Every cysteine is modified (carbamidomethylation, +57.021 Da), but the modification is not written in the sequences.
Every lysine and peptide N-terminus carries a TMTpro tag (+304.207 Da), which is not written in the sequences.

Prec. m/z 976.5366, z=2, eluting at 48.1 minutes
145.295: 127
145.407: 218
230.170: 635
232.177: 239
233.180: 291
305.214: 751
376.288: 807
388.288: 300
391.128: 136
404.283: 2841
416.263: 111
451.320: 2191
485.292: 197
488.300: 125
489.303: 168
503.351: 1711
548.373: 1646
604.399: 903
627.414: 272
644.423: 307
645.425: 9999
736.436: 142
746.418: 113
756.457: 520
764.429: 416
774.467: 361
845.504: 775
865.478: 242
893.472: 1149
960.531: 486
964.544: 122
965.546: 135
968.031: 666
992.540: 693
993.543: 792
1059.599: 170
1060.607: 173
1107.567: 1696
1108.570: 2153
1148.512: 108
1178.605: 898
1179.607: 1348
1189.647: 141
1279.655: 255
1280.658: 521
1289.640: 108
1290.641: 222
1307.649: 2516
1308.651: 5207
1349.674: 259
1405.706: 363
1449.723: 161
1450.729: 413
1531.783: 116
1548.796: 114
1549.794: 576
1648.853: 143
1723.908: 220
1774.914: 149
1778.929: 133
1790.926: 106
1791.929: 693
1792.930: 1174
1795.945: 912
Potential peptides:
1. VVTCEVDAEPPK: 99%
PTMs: only the fixed ones
Monoisotopic mass: 1951.0582 Da
Matched intensity: 70%
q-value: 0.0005
From protein: Catechol O-methyltransferase domain-containing protein 1 (Comtd1, Q8BIG7)
Organism: Mus musculus
Measured neutral mass: 1951.059 Da
Order taken from the database: none
Peak assignments:
145.295: 127 <none>
145.407: 218 <none>
230.170: 635 <none>
232.177: 239 <none>
233.180: 291 <none>
305.214: 751 <intact tag>
376.288: 807 <a1>
388.288: 300 <none>
391.128: 136 <internal-TCE>
404.283: 2841 <b1>
416.263: 111 <none>
451.320: 2191 <y1>
485.292: 197 <none>
488.300: 125 <none>
489.303: 168 <none>
503.351: 1711 <b2>
548.373: 1646 <y2>
604.399: 903 <b3>
627.414: 272 <y3-H2O>
644.423: 307 <none>
645.425: 9999 <y3>
736.436: 142 <a4>
746.418: 113 <b4-H2O>
756.457: 520 <y4-H2O>
764.429: 416 <b4>
774.467: 361 <y4>
845.504: 775 <y5>
865.478: 242 <a5>
893.472: 1149 <b5>
960.531: 486 <y6>
964.544: 122 <a6>
965.546: 135 <a6 iso1>
968.031: 666 <precursor-NH3²⁺>
992.540: 693 <b6>
993.543: 792 <b6 iso1>
1059.599: 170 <y7>
1060.607: 173 <y7 iso1>
1107.567: 1696 <b7>
1108.570: 2153 <b7 iso1>
1148.512: 108 <none>
1178.605: 898 <b8>
1179.607: 1348 <none>
1189.647: 141 <none>
1279.655: 255 <a9>
1280.658: 521 <none>
1289.640: 108 <b9-H2O>
1290.641: 222 <none>
1307.649: 2516 <b9>
1308.651: 5207 <none>
1349.674: 259 <none>
1405.706: 363 <none>
1449.723: 161 <y10>
1450.729: 413 <none>
1531.783: 116 <none>
1548.796: 114 <y11>
1549.794: 576 <none>
1648.853: 143 <none>
1723.908: 220 <none>
1774.914: 149 <none>
1778.929: 133 <none>
1790.926: 106 <none>
1791.929: 693 <none>
1792.930: 1174 <none>
1795.945: 912 <none>

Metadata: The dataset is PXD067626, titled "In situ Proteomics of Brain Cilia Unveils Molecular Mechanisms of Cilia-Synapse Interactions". Sample source (organism): Mus musculus. The sample: extract: streptavidin-enriched biotinylated proteins; fraction: fraction 4. Proteolysis was carried out with trypsin. Tandem mass spectra were obtained by HCD.